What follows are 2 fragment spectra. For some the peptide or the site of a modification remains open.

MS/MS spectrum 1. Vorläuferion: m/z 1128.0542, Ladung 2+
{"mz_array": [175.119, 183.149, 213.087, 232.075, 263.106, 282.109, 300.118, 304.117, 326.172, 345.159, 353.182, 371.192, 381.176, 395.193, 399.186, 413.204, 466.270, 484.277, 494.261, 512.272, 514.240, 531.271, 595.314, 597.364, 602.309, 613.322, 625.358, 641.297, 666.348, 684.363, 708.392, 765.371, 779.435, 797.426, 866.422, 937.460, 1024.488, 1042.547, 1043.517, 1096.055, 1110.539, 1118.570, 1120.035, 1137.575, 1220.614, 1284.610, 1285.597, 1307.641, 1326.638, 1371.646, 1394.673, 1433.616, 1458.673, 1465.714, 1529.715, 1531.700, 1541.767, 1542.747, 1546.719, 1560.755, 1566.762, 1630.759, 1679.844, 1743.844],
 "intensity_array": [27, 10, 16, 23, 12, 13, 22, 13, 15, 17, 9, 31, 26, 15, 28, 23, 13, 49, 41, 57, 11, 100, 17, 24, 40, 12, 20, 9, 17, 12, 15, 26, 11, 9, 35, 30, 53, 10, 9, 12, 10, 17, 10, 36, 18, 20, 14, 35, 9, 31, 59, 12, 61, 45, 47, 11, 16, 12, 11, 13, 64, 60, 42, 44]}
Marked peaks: y1 +R (175.119), y5 (531.271), y6 +A (602.309), y7 +Y (765.371), y8 +T (866.422), y9 +A (937.460), y10 +S (1024.488), y11 +L (1137.575), y12 +M(ox) (1284.610), y13 +S (1371.646), y14 +S (1458.673), y15 +A (1529.715), y16 +T (1630.759), y17 +L (1743.844), b3 +LPD (326.172), b4 +S (413.204), b5 +V (512.272), b6 +L (625.358), y5-NH3 (514.240), y12-CH4SO (1220.614), y13-CH4SO (1307.641), y14-CH4SO (1394.673), y15-CH4SO (1465.714), y16-CH4SO (1566.762), y17-CH4SO (1679.844), b4-H2O (395.193), b5-H2O (494.261), b7-H2O (708.392), b8-H2O (779.435), a2 (183.149), a5 (484.277), a6 (597.364), precursor-CH4SO++ (1096.055), internal-PD (213.087), internal-PDS-H2O (282.109), internal-PDS (300.118), internal-PDSV (399.186), internal-PDSVLT (613.322)
Putative IDs:
1) LPDSVLTASSM(ox)LSATYAPGMAR | 0.50
2) IPDSVLTASSM(ox)LSATYAPGMAR | 0.50
Mass alone cannot separate the I and L versions.

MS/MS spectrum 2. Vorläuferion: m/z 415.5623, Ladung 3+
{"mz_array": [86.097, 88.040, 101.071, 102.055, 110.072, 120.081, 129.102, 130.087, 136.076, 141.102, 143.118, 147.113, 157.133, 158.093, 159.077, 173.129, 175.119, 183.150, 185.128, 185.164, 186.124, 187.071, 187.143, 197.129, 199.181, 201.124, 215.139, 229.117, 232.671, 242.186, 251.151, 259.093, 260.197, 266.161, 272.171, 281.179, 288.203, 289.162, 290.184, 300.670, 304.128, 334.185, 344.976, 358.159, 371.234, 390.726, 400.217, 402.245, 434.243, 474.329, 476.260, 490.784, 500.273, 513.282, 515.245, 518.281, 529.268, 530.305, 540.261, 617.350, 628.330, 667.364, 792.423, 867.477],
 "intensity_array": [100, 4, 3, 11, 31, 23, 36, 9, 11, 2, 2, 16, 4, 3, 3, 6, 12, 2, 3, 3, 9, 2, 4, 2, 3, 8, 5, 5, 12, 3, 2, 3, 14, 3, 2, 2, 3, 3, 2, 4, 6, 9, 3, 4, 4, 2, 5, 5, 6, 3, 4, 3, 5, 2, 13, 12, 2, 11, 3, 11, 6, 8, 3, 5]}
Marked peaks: y1 +K (147.113), y4 +SHF (518.281), y5 +V (617.350), b2++ +KK (129.102), b3 +N (371.234), b3++ (186.124), b5 +EQ (628.330), b8++ +VSH (476.260), y1-NH3 (130.087), imm(Q) (101.071), imm(E) (102.055), imm(H) (110.072), imm(F) (120.081)
Putative IDs:
1) KKNEQVSHFK | 0.70
2) TAVELNDELLK | 0.10
More than one peptide fits the precursor and some of the fragments.

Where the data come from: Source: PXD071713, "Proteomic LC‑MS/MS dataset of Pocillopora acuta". Sample from Pocillopora acuta. The study asks which coral proteins change at the onset of metamorphosis, from swimming planula to the metamorphosis-committed settler (stage 4). Pools of larvae from distinct brooding Pocillopora acuta parent colonies were sampled at both stages to consider maternal carry-over effects. The sample: material: whole larvae (pool of 10); time: stage 4 settler. The digestion used trypsin. The measurements used Q Exactive HF as the mass spectrometer and HCD for fragmentation.